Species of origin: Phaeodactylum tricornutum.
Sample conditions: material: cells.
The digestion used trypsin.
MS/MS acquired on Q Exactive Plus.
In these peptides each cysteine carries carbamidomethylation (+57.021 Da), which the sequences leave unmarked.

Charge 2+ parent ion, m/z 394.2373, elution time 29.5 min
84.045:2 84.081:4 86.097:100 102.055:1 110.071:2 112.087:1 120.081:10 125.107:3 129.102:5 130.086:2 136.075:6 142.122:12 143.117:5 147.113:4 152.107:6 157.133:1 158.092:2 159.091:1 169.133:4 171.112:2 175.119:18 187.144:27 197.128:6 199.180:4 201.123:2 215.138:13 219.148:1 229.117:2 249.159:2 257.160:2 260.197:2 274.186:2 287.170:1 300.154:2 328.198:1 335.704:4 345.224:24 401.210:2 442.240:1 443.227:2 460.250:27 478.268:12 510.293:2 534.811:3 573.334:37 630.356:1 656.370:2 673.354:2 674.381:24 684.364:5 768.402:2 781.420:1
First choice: LTIDAVR - 0.99
Modifications: none
Elemental formula: C34H62N10O11
Monoisotopic mass: 786.4600 Da
Intensity explained: 74%
Bond coverage: 6 of 6
Protein match: Lon protease homolog, mitochondrial (PHATRDRAFT_18202, B7FSL4)
Taxon: Phaeodactylum tricornutum
Precursor neutral mass: 786.460 Da
Peaks accounted for:
imm(L/I): 86.10
imm(R-NH3): 112.09
internal AV-CO: 143.12
y1-NH3: 158.09
internal AV: 171.11
y1: 175.12
a2: 187.14
b2-H2O: 197.13
internal ID-CO: 201.12
b2: 215.14
internal ID: 229.12
y2-NH3: 257.16
y2: 274.19
y5²⁺: 287.17
internal IDA: 300.15
y3-NH3: 328.20
y3: 345.22
y4-H2O: 442.24
y4-NH3: 443.23
y4: 460.25
y5: 573.33
y6-H2O: 656.37
y6: 674.38